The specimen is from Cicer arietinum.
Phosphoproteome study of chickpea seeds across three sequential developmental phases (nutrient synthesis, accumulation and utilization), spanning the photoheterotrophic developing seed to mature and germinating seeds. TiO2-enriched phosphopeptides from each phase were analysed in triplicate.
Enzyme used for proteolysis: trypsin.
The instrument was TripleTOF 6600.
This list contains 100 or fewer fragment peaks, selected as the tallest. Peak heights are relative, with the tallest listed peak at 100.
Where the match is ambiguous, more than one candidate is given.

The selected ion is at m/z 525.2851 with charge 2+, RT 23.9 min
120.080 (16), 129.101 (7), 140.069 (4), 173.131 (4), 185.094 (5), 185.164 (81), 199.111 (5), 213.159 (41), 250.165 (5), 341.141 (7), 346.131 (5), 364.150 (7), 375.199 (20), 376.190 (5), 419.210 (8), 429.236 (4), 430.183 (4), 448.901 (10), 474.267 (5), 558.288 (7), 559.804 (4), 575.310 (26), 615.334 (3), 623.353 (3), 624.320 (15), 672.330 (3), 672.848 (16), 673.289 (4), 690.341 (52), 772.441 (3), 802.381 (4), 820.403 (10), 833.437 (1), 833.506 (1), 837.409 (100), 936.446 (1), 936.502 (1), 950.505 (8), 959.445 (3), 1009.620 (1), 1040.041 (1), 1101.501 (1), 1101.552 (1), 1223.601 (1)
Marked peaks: y3 +NNK (375.199), y4 +V (474.267), y5 +T (575.310), y6 +D (690.341), y7 +F (837.409), y7²⁺ (419.210), y8 +L (950.505), b2 +VL (213.159), y1-H2O (129.101), y6-H2O (672.330), b5-H2O (558.288), a2 (185.164), internal-FDT (364.150), imm. F (120.080)
Sequences that fit:
1. VLFDTVNNK | confident, 99%
Modifications: none
Formula: C47H76N12O15
Mass error: +0.3 ppm
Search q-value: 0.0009
Observed mass: 1048.556 Da
Order not shown by the fragments: N7-K9